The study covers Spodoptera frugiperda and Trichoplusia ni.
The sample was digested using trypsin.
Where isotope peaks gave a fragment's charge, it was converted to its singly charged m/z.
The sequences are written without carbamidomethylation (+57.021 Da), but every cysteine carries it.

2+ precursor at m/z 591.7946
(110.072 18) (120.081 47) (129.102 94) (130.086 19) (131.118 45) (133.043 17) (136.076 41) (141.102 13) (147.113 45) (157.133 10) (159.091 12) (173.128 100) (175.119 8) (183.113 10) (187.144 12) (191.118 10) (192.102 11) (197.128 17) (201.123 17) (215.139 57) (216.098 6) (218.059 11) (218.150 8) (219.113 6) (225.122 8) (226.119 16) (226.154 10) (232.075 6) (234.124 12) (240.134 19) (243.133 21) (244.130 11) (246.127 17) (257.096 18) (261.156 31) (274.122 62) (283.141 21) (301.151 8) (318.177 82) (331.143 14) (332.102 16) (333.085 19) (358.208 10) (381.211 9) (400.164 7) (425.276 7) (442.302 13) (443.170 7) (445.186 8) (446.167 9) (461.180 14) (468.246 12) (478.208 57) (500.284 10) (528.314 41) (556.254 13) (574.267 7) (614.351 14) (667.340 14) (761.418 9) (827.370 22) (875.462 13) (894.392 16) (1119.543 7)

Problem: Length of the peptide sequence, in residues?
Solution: Length: 10 residues.

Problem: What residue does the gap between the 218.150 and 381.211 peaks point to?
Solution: The step is 163.061; tyrosine (Y) has residue mass 163.063 and matches it.

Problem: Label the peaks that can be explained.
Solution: 147.113 y1 +K, 218.150 y2 +A, 381.211 y3 +Y, 468.246 y4 +S, 667.340 y6 +AQ, 827.370 y7 +C, 243.133 b2 +EL, 129.102 y1-H2O, 130.086 y1-NH3, 201.123 y2-NH3, 225.122 b2-H2O, 215.139 a2, 133.043 immonium C(cam), 136.076 immonium Y

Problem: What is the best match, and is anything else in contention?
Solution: ELICAQSYAK (99%)

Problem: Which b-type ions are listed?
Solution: b2.

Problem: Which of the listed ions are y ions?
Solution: y1, y2, y3, y4, y6 and y7.